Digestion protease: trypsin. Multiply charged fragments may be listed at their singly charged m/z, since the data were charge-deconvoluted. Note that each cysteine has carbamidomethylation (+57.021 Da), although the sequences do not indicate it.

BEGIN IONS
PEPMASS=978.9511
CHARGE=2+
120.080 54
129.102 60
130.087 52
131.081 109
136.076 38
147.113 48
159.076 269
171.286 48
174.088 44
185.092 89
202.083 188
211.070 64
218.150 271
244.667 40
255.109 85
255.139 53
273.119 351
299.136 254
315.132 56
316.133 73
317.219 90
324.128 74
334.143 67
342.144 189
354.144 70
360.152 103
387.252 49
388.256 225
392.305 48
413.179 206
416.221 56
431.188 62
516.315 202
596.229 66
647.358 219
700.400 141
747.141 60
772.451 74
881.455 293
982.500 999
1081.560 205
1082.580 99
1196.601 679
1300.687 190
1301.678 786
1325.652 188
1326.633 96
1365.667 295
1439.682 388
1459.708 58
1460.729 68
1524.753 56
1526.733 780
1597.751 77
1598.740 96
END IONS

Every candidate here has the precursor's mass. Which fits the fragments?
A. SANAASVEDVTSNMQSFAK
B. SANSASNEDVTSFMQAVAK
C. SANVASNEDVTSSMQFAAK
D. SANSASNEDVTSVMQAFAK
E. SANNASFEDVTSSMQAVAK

B - SANSASNEDVTSFMQAVAK.

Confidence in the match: 99%
Assignments: 120.08: imm F, 129.10: y1-18, 130.09: y1-17, 131.08: a2, 147.11: y1, 159.08: b2, 174.09: internal-NS-28, 202.08: internal-NS, 218.15: y2, 255.11: b3-18, 273.12: b3, 317.22: y3, 342.14: b4-18, 360.15: b4, 388.26: y4, 413.18: b5-18, 431.19: b5, 516.32: y5, 647.36: y6, 881.46: y8, 982.50: y9, 1081.56: y10, 1196.60: y11, 1325.65: y12, 1439.68: y13, 1526.73: y14, 1597.75: y15